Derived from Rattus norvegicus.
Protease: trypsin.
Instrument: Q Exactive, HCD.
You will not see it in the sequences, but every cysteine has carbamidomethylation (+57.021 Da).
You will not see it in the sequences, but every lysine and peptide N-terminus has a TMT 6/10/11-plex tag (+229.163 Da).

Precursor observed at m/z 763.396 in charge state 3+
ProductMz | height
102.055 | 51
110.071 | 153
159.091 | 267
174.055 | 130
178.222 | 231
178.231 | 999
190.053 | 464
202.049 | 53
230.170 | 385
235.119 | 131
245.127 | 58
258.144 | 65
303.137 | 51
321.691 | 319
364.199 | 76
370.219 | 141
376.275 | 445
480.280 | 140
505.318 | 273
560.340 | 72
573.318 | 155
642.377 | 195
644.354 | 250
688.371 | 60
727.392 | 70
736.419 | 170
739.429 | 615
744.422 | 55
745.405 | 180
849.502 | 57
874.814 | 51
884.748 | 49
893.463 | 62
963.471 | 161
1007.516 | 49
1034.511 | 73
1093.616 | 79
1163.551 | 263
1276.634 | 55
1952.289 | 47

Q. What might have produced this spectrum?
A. SGAQATW(diox)AELSWPHEK
How sure: 90%
Alternative assignments: none in contention

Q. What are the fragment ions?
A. 102.055: Imm-E; 110.071: Imm-H; 159.091: Imm-W; 230.170: intact tag; 235.119: PH internal; 321.691: y3²⁺; 370.219: y4²⁺; 376.275: y1; 505.318: y2; 573.318: b4; 642.377: y3; 644.354: b5; 727.392: b6-H2O; 739.429: y4; 745.405: b6; 963.471: b7; 1034.511: b8; 1163.551: b9; 1276.634: b10

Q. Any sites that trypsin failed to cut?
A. No missed sites.